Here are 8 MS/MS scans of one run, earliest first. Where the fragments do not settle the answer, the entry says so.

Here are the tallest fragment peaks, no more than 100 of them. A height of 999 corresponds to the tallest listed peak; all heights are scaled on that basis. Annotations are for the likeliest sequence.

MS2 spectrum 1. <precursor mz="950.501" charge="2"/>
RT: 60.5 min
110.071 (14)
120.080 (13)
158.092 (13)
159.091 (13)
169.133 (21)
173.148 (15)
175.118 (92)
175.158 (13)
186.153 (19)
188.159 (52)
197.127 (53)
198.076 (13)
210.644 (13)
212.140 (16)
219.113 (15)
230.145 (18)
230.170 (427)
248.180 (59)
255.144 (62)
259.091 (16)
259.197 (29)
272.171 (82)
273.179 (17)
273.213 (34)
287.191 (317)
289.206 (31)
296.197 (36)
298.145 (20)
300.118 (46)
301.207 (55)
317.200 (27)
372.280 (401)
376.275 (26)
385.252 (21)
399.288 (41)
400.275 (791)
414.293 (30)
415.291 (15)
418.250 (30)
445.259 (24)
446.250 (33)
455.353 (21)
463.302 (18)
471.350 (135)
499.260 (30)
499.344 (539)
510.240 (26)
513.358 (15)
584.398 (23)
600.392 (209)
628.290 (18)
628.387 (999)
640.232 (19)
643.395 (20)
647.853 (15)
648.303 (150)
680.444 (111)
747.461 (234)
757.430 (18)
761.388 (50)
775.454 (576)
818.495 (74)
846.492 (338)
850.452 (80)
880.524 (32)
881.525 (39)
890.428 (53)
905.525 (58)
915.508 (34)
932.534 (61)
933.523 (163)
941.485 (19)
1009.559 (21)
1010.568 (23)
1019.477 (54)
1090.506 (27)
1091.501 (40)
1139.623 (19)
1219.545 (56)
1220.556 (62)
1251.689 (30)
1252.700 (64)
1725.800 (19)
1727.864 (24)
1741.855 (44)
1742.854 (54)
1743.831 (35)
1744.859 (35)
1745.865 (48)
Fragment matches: y1 +R 175.118, y2 +P 272.171, y3 +I 385.252, y6 +PVV 680.444, y8 +AE 880.524, y9 +E 1009.559, y11 +LE 1251.689, b1 +(+229.16)-S 317.200, b2 +E 446.250, b4 +SD 648.303, b5 +L 761.388, b6 +E 890.428, b7 +E 1019.477, b8 +A 1090.506, b9 +E 1219.545, y1-NH3 158.092, y2-NH3 255.144, a1 289.206, a2 418.250, precursor-NH3^2 941.485, whole tag 230.170, y8 13C 881.525, y9 13C 1010.568, b8 13C 1091.501, b9 13C 1220.556, y11 13C 1252.700
Top candidate: (+229.16)-SESDLEEAEPVVIPR via the M+1 peak (highly likely)
Explained intensity: 21%
Backbone bonds with an ion: 11 of 14
Species: Mus musculus

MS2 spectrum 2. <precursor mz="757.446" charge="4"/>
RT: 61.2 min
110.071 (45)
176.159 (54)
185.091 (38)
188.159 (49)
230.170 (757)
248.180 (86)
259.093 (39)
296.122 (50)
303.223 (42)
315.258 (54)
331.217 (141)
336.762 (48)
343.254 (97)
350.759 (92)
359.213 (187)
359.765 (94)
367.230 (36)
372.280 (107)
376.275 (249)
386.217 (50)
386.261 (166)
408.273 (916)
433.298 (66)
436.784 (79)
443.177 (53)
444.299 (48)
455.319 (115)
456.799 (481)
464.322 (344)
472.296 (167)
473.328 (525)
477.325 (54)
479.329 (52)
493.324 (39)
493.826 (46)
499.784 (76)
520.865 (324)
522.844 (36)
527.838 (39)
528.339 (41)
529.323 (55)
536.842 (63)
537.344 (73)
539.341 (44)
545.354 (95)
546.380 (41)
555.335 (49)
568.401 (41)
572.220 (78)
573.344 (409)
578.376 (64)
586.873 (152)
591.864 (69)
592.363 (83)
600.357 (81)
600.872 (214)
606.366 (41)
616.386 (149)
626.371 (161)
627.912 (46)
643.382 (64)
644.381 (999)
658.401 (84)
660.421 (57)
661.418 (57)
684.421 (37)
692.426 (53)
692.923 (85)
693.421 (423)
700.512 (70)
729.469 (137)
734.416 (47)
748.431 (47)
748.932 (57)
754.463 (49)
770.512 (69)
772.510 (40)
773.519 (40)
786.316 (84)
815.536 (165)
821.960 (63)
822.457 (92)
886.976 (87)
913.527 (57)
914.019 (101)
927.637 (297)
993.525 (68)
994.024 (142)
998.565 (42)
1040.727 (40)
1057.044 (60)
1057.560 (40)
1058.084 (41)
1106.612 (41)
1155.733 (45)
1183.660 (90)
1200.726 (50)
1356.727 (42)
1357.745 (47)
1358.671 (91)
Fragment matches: y1 +K(+229.16) 376.275, y2 +P 473.328, y4 +PK(+229.16) 927.637, y4^2 464.322, y5 +I 1040.727, y5^2 520.865, y6^2 +D 578.376, y7^2 +V 627.912, y8^2 +E 692.426, y12^2 913.527, b1 +(+229.16)-L 343.254, b2 +K(+229.16) 700.512, b2^2 350.759, b3 +N(+0.98) 815.536, b3^2 408.273, b4^2 +G 436.784, b5^2 +L 493.324, b6^2 +S 536.842, b7 +Q 1200.726, b7^2 600.872, b11^2 821.960, b14^2 +EVD 993.525, y2-H2O 455.319, b6-H2O^2 527.838, b7-H2O^2 591.864, b7-NH3^2 592.363, b10-H2O^2 748.431, a1 315.258, internal PSEE 443.177, internal IPK(+229.16) 568.401, internal PSEEE 572.220, whole tag 230.170, b5^2 13C 493.826, b6-H2O^2 13C 528.339, b6^2 13C 537.344, y8^2 13C 692.923, b10-H2O^2 13C 748.932, b11^2 13C 822.457, b14^2 13C 994.024
Top candidate: (+229.16)-LK(+229.16)N(+0.98)GLSQPSEEEVDIPK(+229.16)PK(+229.16) via the M+1 peak (highly likely)
Explained intensity: 47%
Backbone bonds with an ion: 14 of 18
Species: Mus musculus

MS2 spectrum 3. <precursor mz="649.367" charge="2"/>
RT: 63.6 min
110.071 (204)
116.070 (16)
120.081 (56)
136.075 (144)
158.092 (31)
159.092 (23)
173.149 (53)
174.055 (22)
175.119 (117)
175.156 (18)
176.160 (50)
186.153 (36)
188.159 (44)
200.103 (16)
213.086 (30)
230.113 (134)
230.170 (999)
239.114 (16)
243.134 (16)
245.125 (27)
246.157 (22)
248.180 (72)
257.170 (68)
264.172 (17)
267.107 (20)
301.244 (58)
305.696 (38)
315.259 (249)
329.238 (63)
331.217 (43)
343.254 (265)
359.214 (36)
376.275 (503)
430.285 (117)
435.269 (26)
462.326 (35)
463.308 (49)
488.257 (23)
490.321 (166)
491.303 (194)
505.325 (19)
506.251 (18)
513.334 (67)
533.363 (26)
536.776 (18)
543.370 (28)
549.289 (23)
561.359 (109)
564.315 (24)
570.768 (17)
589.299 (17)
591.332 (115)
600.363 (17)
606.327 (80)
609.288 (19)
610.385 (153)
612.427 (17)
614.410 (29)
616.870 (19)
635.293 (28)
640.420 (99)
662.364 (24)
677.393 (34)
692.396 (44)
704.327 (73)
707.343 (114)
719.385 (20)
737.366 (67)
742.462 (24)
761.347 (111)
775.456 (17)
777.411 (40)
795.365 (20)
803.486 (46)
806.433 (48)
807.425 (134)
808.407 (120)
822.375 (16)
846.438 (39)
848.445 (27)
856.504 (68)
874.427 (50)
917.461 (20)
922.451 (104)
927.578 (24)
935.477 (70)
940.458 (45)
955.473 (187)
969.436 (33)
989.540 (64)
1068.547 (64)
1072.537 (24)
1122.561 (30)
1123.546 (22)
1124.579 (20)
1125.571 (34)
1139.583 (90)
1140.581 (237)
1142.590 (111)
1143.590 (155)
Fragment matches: y1 +K(+229.16) 376.275, y2 +D 491.303, y3 +D 606.327, y4 +M 737.366, y5 +A 808.407, y6 +F 955.473, b1 +(+229.16)-I 343.254, b2 +F 490.321, b3 +A 561.359, b4 +M 692.396, b5 +D 807.425, b6 +D 922.451, y3-NH3 589.299, a1 315.259, a2 462.326, a3 533.363, immonium F 120.081, whole tag 230.170
Top candidate: (+229.16)-IFAMDDK(+229.16) (almost certain)
Explained intensity: 45%
Backbone bonds with an ion: 6 of 6

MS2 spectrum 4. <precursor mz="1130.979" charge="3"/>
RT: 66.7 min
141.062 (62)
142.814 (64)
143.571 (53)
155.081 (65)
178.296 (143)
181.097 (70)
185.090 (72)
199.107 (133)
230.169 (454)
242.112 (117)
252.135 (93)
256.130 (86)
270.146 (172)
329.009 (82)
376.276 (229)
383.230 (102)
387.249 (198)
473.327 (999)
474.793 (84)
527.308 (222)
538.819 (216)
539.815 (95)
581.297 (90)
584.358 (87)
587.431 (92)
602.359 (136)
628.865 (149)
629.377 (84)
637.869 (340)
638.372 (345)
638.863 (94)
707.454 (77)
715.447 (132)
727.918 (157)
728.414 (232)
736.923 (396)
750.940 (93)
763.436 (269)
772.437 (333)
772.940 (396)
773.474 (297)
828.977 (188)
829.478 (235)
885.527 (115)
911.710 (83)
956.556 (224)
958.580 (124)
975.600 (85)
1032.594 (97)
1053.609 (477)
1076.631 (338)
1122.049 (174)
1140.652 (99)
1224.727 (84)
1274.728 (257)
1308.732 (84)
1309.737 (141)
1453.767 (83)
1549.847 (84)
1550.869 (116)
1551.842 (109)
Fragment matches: y1 +K(+229.16) 376.276, y2 +P 473.327, y4 +LE 715.447, y7 +PGS 956.556, y8 +P 1053.609, y8^2 527.308, y9 +S 1140.652, y11 +PA 1308.732, y14 +PGS 1549.847, b1 +(+229.16)-K(+229.16) 587.431, b3^2 +AD 387.249, b6 +TTT 1076.631, b6^2 538.819, b8 +PT 1274.728, b8^2 637.869, b10^2 +PT 736.923, b11^2 +A 772.437, b12^2 +I 828.977, b13^2 +L 885.527, y3-H2O 584.358, b8-H2O^2 628.865, b10-H2O^2 727.918, b10-NH3^2 728.414, b11-H2O^2 763.436, b17-H2O^2 1032.594, internal PG 155.081, internal TP-H2O 181.097, internal SP 185.090, internal TP 199.107, internal PGS 242.112, internal PPG 252.135, internal SPA 256.130, internal PTA 270.146, internal PTAI 383.230, whole tag 230.169, b8^2 13C 638.372, b11^2 13C 772.940, b12^2 13C 829.478, y11 13C 1309.737
Top candidate: (+229.16)-K(+229.16)ADTTTPTPTAILAPGSPASPPGSLEPK(+229.16) via the M+1 peak (almost certain)
Explained intensity: 79%
Backbone bonds with an ion: 16 of 27

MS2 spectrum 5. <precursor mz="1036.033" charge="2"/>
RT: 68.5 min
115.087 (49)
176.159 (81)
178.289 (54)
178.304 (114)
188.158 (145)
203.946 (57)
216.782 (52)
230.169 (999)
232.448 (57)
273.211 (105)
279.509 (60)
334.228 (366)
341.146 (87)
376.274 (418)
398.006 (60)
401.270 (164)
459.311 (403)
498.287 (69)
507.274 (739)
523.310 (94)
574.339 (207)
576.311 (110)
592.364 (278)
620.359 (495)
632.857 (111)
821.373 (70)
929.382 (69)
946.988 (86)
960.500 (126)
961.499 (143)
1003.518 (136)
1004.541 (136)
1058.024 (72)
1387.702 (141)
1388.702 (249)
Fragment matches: y1 +K(+229.16) 376.274, y2 +M(+15.99) 523.310, b2 +(+229.16)-SW(+3.99) 507.274, b3 +L 620.359, b6 +PQD 960.500, y2-CH4SO 459.311, y3-CH4SO 574.339, y10-CH4SO 1387.702, a3 592.364, internal PQD 341.146, whole tag 230.169, b6 13C 961.499
Top candidate: (+229.16)-SW(+3.99)LPQDC(+57.02)TLVDM(+15.99)K(+229.16) (about even)

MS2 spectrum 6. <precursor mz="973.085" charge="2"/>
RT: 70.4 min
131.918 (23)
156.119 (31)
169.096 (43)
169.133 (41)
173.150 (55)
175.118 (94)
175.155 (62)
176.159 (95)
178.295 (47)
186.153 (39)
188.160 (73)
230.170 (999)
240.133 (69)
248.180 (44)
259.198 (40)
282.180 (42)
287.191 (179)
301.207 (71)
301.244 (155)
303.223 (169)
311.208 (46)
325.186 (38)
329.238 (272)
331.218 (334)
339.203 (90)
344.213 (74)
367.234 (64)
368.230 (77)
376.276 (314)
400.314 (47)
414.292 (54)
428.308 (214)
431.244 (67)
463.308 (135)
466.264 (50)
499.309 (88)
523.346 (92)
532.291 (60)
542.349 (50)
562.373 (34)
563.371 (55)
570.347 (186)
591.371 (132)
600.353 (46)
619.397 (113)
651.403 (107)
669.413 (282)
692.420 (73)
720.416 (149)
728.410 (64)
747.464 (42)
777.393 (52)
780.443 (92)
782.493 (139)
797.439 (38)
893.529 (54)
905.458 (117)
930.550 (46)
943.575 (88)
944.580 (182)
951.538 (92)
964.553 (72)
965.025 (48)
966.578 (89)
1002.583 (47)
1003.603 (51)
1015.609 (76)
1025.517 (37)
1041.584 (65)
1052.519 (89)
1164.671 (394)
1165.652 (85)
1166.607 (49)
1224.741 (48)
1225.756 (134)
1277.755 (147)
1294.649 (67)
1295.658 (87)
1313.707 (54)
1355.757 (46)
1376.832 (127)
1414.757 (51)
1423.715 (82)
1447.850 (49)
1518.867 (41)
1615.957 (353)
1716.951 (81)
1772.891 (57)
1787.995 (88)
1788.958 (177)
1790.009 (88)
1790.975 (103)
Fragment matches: y1 +K(+229.16) 376.276, y2 +S 463.308, y3 +V 562.373, y4 +G 619.397, y5 +Q 747.464, y7 +PV 943.575, y10 +PLA 1224.741, b1 +(+229.16)-V 329.238, b2 +V 428.308, b3 +Y 591.371, b4 +E 720.416, b6 +PL 930.550, a1 301.244, a2 400.314, a3 563.371, a4 692.420, internal PLA 282.180, internal PVQ 325.186, whole tag 230.170, y7 13C 944.580
Top candidate: (+229.16)-VVYEPLAPVQGVSK(+229.16) via the M+1 peak (almost certain)
Explained intensity: 33%
Backbone bonds with an ion: 11 of 13

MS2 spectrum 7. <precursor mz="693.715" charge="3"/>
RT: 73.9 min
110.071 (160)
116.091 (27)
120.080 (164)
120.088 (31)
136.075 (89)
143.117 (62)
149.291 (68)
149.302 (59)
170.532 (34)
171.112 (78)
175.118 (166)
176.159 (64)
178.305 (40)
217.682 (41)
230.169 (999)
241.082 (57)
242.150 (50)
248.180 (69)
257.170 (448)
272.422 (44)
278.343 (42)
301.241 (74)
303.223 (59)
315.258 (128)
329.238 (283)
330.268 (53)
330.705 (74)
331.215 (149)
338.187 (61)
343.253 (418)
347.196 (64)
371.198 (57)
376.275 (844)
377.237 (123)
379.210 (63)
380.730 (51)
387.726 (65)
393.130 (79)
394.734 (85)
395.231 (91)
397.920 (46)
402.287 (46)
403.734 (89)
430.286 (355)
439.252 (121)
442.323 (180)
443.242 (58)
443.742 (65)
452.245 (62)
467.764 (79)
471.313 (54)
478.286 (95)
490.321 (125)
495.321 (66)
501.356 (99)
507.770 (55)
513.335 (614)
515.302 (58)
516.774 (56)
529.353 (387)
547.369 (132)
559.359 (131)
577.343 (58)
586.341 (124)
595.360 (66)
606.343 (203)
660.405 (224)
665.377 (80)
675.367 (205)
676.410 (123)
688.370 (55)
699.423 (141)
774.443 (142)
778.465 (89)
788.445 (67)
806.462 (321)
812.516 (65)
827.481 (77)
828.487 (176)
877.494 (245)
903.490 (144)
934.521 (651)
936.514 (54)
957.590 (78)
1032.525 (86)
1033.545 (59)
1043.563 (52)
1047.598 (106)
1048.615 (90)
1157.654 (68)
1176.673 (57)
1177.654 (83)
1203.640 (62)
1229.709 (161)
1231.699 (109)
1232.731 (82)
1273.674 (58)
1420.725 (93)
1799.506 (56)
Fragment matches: y1 +K(+229.16) 376.275, y2 +H 513.335, y2^2 257.170, y3 +F 660.405, y3^2 330.705, y4 +N 774.443, y4^2 387.726, y5 +E 903.490, y5^2 452.245, y6 +E 1032.525, y6^2 516.774, y9 +AGL 1273.674, b1 +(+229.16)-T 331.215, b2 +F 478.286, b3 +Q 606.343, b5 +SI 806.462, b6 +A 877.494, b7 +G 934.521, b8 +L 1047.598, y2-H2O 495.321, y4-NH3^2 379.210, y5-H2O^2 443.242, y5-NH3^2 443.742, y6-H2O^2 507.770, b4-H2O 675.367, b5-H2O 788.445, a1 303.223, a5 778.465, internal GL-CO 143.117, internal GL 171.112, internal IAG 242.150, immonium H 110.071, immonium F 120.080, whole tag 230.169
Top candidate: (+229.16)-TFQSIAGLEENFHK(+229.16) (almost certain)
Explained intensity: 52%
Backbone bonds with an ion: 12 of 13

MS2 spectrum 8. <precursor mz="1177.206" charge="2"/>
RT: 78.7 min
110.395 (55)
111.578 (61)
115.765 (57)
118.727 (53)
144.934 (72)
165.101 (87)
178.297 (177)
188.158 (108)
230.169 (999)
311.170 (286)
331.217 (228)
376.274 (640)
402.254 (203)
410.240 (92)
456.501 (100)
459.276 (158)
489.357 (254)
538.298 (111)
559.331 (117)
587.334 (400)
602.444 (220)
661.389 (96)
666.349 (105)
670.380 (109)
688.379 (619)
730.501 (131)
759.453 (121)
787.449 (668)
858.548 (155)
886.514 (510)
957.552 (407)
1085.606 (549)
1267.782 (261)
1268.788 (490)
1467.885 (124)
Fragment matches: y1 +K(+229.16) 376.274, y2 +L 489.357, y3 +L 602.444, y4 +Q 730.501, y5 +Q 858.548, y9 1267.782, b1 +(+229.16)-T 331.217, b2 +A 402.254, b3 +G 459.276, b4 +Q 587.334, b5 +T 688.379, b6 +V 787.449, b7 +V 886.514, b8 +A 957.552, b9 +Q 1085.606, a6 759.453, internal PVN 311.170, internal PVNV 410.240, internal PVNVQ 538.298, whole tag 230.169, y9 13C 1268.788
Top candidate: (+229.16)-TAGQTVVAQPVNVQQLLK(+229.16) via the M+1 peak (almost certain)
Explained intensity: 85%
Backbone bonds with an ion: 14 of 17
Species: Mus musculus

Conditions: Organisms in this study: Homo sapiens and Mus musculus. The study identifies ubiquitination substrates of the E3 ligase TRIM2 with ubiquitin-specific proximity labelling and TMT proteomics in transfected HEK293-T cells, maps TMEM106B ubiquitination sites and interactors, and profiles the full proteome of wild type versus TRIM2/TRIM3 double knockout mouse stem cell-derived neurons. Peptides were generated by digestion with trypsin. Ions fragmented via HCD.